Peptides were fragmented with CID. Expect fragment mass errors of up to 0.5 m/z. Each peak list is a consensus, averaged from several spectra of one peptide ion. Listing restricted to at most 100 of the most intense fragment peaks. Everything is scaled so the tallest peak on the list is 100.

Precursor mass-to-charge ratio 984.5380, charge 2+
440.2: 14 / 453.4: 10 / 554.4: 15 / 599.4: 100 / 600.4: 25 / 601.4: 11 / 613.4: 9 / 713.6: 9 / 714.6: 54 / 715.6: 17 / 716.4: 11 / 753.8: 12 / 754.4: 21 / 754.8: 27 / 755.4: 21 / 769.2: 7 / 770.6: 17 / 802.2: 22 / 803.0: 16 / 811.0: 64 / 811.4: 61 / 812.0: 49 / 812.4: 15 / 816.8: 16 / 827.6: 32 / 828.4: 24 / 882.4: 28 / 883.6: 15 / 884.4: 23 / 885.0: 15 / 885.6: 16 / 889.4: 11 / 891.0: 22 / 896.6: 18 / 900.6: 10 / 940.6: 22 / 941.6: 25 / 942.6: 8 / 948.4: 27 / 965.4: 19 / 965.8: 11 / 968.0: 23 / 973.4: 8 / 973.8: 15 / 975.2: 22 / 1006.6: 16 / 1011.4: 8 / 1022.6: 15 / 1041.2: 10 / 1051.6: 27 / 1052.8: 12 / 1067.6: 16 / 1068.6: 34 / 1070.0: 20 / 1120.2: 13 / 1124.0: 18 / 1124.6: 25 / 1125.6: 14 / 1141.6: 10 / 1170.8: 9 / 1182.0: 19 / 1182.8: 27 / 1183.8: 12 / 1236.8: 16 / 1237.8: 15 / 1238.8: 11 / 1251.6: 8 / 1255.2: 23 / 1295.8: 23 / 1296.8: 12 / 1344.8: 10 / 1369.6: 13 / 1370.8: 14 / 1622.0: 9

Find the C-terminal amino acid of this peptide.
The residue is lysine (K).

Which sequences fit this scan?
{"EAFPDLNIQLLDPELLK": "99%"}

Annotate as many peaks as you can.
599.4 y_5; 714.6 y_6 +D; 827.6 y_7 +L; 940.6 y_8 +L; 1068.6 y_9 +Q; 1295.8 y_11 +NI; 811.0 y_14^2 +PDL; 900.6 b_8; 1141.6 b_10 +QL; 1369.6 b_12 +LD; 1051.6 y_9-NH3; 769.2 b_7-H2O; 882.4 b_8-H2O; 1124.6 b_10-NH3; 600.4 y_5+i; 715.6 y_6+i; 883.6 b_8-H2O+i; 1125.6 b_10-NH3+i; 1296.8 y_11+i